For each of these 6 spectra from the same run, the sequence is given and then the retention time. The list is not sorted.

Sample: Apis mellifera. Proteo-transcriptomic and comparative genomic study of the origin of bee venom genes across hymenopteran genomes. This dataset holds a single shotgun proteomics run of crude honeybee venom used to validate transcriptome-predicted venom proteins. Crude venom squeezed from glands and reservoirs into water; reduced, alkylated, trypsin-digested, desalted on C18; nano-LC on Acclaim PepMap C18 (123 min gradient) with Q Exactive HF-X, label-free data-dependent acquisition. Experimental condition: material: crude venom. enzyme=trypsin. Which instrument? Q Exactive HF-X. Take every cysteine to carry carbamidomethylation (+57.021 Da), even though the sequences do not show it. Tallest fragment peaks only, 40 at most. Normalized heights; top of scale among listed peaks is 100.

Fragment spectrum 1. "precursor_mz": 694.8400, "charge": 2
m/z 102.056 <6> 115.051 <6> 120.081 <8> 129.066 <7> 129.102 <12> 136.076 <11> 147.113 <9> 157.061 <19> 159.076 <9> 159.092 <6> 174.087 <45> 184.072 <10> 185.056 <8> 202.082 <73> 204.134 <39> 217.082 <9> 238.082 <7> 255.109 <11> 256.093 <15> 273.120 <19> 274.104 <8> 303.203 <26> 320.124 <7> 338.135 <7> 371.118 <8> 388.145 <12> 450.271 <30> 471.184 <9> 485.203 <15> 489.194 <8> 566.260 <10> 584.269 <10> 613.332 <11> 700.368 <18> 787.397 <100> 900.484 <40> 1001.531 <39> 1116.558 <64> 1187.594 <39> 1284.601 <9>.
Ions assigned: immonium F at 120.081 | y1-H2O at 129.102 | immonium Y at 136.076 | y1 at 147.113 | int. SA at 159.076 | a2 at 174.087 | b2-H2O at 184.072 | b2-NH3 at 185.056 | b2 at 202.082 | y2 at 204.134 | int. DT at 217.082 | b3-H2O at 255.109 | b3-NH3 at 256.093 | b3 at 273.120 | int. SAD at 274.104 | y3 at 303.203 | int. SSY-H2O at 320.124 | int. SSY at 338.135 | b4-NH3 at 371.118 | b4 at 388.145 | y4 at 450.271 | b5-H2O at 471.184 | int. SSYF at 485.203 | b5 at 489.194 | b6-H2O at 584.269 | y5 at 613.332 | y6 at 700.368 | y7 at 787.397 | y8 at 900.484 | y9 at 1001.531 | y10 at 1116.558 | y11 at 1187.594
Assignment: NSADTISSYFVGK
Est. probability: 0.99
tR = 81.2 min

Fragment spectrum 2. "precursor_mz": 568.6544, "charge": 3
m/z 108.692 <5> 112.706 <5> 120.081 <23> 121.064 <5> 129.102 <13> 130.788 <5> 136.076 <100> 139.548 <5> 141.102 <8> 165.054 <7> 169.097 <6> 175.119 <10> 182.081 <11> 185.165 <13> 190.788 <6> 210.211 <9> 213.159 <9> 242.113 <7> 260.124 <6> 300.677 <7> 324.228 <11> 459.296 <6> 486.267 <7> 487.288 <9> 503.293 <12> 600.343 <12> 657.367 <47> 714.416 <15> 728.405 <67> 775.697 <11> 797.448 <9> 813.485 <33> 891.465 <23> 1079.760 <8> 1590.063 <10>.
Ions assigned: immonium Y at 136.076 | y1 at 175.119 | y5++ at 300.677 | int. PLL at 324.228 | a4 at 459.296 | y4-NH3 at 486.267 | b4 at 487.288 | y4 at 503.293 | y5 at 600.343 | y6 at 657.367 | b6 at 714.416 | y7 at 728.405 | b7 at 813.485 | y8 at 891.465
Assignment: YPLLINVYAGPNTIR
Est. probability: 0.99
tR = 104.0 min

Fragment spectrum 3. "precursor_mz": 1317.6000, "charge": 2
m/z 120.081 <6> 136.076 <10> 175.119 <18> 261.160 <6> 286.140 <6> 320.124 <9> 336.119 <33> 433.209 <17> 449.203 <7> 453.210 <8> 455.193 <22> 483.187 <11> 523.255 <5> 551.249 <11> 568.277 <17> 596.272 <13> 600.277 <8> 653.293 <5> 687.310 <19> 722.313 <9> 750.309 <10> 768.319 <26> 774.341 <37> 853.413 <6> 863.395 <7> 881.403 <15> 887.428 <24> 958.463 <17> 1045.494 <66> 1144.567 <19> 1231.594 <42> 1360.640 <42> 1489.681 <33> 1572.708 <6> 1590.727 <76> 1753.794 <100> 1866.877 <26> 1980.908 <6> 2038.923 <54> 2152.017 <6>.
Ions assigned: immonium F at 120.081 | immonium Y at 136.076 | y1 at 175.119 | int. FL at 261.160 | int. LGD at 286.140 | int. GDF at 320.124 | b3 at 336.119 | int. GDFL at 433.209 | int. GDIY at 449.203 | y3 at 453.210 | a4 at 455.193 | b4 at 483.187 | a5 at 568.277 | b5 at 596.272 | y4 at 600.277 | b6 at 653.293 | y5 at 687.310 | b7-H2O at 750.309 | b7 at 768.319 | y6 at 774.341 | a8 at 853.413 | b8-H2O at 863.395 | b8 at 881.403 | y7 at 887.428 | y8 at 958.463 | y9 at 1045.494 | y10 at 1144.567 | y11 at 1231.594 | y12 at 1360.640 | y13 at 1489.681 | y14-H2O at 1572.708 | y14 at 1590.727 | y15 at 1753.794 | y16 at 1866.877 | y18 at 2038.923 | y19 at 2152.017
Assignment: YGDFLGDIYTEESVSALSSFYDR
Est. probability: 0.99
tR = 123.3 min

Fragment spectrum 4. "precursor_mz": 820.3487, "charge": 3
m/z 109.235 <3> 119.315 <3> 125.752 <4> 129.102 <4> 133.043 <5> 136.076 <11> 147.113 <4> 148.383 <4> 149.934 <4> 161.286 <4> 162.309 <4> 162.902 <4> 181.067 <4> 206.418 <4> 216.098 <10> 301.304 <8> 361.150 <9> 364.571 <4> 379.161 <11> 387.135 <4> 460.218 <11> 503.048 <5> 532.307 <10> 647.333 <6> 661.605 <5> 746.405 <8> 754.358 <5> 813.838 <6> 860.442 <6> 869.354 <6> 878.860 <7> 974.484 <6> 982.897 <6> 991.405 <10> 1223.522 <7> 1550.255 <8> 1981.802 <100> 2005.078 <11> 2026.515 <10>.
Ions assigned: y1-H2O at 129.102 | immonium C(cam) at 133.043 | immonium Y at 136.076 | y1 at 147.113 | b2 at 216.098 | b3-H2O at 361.150 | b3 at 379.161 | b4-H2O at 460.218 | y4 at 532.307 | y5 at 647.333 | y6 at 746.405 | y13++ at 813.838 | y7 at 860.442 | y14-H2O++ at 869.354 | y8 at 974.484 | y16-NH3++ at 982.897 | y16++ at 991.405 | y16 at 1981.802
Assignment: QSYVPEECTCACNNVDEQKK
Est. probability: 0.99
tR = 28.5 min

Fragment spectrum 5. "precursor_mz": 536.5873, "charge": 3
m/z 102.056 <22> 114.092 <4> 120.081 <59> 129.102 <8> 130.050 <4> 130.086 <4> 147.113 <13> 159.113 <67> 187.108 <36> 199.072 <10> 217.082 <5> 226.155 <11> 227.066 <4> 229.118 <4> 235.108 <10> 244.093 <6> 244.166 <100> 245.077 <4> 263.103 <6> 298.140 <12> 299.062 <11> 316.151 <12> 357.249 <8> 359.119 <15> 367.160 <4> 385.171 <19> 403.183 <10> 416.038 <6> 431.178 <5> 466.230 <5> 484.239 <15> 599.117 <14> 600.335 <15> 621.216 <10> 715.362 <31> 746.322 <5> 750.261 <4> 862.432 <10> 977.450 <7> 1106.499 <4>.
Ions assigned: immonium E at 102.056 | immonium F at 120.081 | y1-H2O at 129.102 | y1-NH3 at 130.086 | y1 at 147.113 | a2 at 159.113 | b2 at 187.108 | int. ES-H2O at 199.072 | int. ES at 217.082 | y2-H2O at 226.155 | int. ED-H2O at 227.066 | int. VE at 229.118 | int. DF-CO at 235.108 | int. NE at 244.093 | y2 at 244.166 | int. ED at 245.077 | int. DF at 263.103 | b3-H2O at 298.140 | b3 at 316.151 | y3 at 357.249 | int. DNE at 359.119 | b4-H2O at 385.171 | b4 at 403.183 | int. SVED at 431.178 | b5-H2O at 484.239 | y5 at 600.335 | y6 at 715.362 | b7 at 746.322 | y7 at 862.432 | y8 at 977.450 | y9 at 1106.499
Assignment: SVESVEDFDNEIPK
Est. probability: 0.99
tR = 73.7 min

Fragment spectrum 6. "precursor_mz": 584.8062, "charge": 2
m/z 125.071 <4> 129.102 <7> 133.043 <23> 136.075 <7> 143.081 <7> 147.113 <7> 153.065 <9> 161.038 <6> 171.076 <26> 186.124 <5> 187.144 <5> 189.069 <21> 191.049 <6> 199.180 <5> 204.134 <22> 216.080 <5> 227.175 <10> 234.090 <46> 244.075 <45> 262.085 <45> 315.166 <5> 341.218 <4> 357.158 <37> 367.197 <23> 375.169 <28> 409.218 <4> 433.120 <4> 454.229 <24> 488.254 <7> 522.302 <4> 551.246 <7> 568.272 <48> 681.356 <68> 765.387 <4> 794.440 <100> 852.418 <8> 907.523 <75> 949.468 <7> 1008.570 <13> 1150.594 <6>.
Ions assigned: y1-H2O at 129.102 | a1 at 133.043 | immonium Y at 136.075 | y1 at 147.113 | y2-H2O at 186.124 | int. IL-CO at 199.180 | y2 at 204.134 | int. IL at 227.175 | a2 at 234.090 | b2-H2O at 244.075 | b2 at 262.085 | int. INS at 315.166 | int. LIN at 341.218 | b3-H2O at 357.158 | y3 at 367.197 | b3 at 375.169 | y4 at 454.229 | b4 at 488.254 | y5-NH3 at 551.246 | y5 at 568.272 | y6 at 681.356 | y7 at 794.440 | y8 at 907.523 | y9 at 1008.570
Assignment: CTILINSYGK
Est. probability: 0.99
tR = 44.7 min